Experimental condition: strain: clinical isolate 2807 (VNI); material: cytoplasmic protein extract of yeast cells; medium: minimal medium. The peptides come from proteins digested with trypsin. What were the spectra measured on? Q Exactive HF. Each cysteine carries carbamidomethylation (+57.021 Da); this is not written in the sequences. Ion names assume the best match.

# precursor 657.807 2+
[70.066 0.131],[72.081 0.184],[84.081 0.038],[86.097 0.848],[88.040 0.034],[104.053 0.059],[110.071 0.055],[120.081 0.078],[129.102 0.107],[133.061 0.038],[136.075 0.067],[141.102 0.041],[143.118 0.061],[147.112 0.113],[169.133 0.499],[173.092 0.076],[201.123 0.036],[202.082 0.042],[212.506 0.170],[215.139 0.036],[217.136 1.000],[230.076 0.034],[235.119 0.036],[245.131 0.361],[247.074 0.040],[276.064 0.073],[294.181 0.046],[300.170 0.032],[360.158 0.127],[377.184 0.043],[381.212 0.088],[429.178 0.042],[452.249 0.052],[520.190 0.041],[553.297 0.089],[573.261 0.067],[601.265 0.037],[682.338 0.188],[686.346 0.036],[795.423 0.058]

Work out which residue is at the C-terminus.
Lysine [K].

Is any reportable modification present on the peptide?
No reportable modification.

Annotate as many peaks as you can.
147.11 y1 +K, 294.18 y2 +F, 381.21 y3 +S, 452.25 y4 +A, 553.30 y5 +T, 682.34 y6 +E, 795.42 y7 +I, 601.27 y10++ +MDC, 245.13 b2 +LM, 360.16 b3 +D, 520.19 b4 +C, 129.10 y1-H2O, 217.14 a2, 173.09 int TA, 247.07 int MD, 276.06 int DC, 84.08 imm. K-NH3, 86.10 imm. L/I, 88.04 imm. D, 104.05 imm. M, 120.08 imm. F

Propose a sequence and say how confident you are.
LMDCIETASFK
Confidence in the match: 99%